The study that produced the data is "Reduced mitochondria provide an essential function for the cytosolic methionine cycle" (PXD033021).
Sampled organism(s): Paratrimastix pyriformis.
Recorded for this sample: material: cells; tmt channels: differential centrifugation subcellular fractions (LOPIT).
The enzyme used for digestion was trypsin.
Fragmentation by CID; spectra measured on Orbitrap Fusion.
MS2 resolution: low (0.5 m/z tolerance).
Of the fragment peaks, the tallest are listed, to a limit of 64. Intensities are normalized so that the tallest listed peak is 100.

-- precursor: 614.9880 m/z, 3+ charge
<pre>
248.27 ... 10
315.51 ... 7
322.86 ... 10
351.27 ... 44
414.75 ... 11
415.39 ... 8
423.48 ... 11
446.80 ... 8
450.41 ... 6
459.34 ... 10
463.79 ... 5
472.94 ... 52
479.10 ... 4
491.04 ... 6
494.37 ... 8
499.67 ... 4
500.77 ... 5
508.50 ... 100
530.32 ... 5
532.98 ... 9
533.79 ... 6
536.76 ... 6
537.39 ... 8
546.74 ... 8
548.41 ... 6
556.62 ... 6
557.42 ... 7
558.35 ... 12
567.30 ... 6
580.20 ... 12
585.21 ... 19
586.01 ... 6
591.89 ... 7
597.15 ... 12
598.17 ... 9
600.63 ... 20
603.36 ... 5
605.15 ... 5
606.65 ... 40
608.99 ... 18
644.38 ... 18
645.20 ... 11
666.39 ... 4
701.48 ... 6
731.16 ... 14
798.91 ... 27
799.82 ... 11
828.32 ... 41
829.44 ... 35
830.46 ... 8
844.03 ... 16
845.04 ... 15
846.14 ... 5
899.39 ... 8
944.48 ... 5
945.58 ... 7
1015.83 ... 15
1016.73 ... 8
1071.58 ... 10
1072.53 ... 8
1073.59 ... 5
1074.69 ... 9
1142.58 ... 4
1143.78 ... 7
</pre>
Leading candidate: [TMT6plex]-RAEDGSVAPSPTSPSR (very likely)
Molecular formula: C73[13C]4H128N23[15N]O28 | Calculated mass: 1841.9434 Da | Explained intensity: 46% | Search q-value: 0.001 | Order not fixed by the main ion series: R1-D4, G5-S6, P11-R16
Annotation: y6²⁺ (322.86) | b4²⁺ (351.27) | y8²⁺ (414.75) | b6²⁺ (423.48) | y9²⁺ (450.41) | b7²⁺ (472.94) | b8²⁺ (508.50) | b9²⁺ (556.62) | a3 (558.35) | b10²⁺ (600.63) | p-H2O³⁺ (608.99) | y6 (644.38) | b4 (701.48) | y7 (731.16) | y8 (828.32) | y9 (899.39) | b7 (944.48) | y12 (1142.58)